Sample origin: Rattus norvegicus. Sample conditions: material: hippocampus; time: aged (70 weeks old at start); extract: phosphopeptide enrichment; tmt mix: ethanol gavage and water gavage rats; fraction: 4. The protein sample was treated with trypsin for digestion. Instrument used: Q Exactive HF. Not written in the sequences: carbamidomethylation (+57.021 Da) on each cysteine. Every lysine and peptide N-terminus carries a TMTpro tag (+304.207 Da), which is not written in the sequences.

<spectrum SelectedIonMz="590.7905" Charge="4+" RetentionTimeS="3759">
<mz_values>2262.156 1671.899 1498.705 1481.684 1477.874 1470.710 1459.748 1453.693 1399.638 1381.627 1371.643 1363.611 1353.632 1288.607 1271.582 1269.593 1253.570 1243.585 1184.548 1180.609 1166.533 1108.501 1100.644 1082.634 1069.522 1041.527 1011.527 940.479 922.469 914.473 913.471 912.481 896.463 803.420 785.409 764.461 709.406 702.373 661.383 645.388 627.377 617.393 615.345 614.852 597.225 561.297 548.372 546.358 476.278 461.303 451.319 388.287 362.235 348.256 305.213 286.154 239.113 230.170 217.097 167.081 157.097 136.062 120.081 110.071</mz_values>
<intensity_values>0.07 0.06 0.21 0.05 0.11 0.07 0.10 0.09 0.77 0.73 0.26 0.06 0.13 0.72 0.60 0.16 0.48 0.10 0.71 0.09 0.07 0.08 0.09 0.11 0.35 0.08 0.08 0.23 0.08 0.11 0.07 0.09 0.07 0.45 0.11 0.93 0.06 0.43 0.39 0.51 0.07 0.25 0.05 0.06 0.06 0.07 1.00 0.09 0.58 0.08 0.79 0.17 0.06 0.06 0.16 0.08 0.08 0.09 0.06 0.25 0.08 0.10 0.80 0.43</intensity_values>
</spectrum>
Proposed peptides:
#1 GNPETHEDSQVFS(ph)PK, high, 99%
Calculated monoisotopic mass: 2359.1343 Da | Precursor error: -0.6 ppm | Matched intensity: 72% | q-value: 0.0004 | Neutral mass: 2359.133 Da | Order not shown by the fragments: P3-E4, F12-S13
Labelled peaks:
548.372 → y2
764.461 → y4-H3PO4
120.081 → imm F
451.319 → y1
1399.638 → b10
1381.627 → b10-H2O
1184.548 → b8
1271.582 → b9
476.278 → b2
1253.570 → b9-H2O
803.420 → b5
702.373 → b4
110.071 → imm H
1069.522 → b7
1371.643 → a10
617.393 → y3-H3PO4
940.479 → b6
1498.705 → b11
305.213 → tag ion
785.409 → b5-H2O
1243.585 → a9
1459.748 → y10-H3PO4
912.481 → a6
922.469 → b6-H2O
1041.527 → a7
239.113 → int. TH
1470.710 → a11
1166.533 → b8-H2O
362.235 → b1
1481.684 → b11-NH3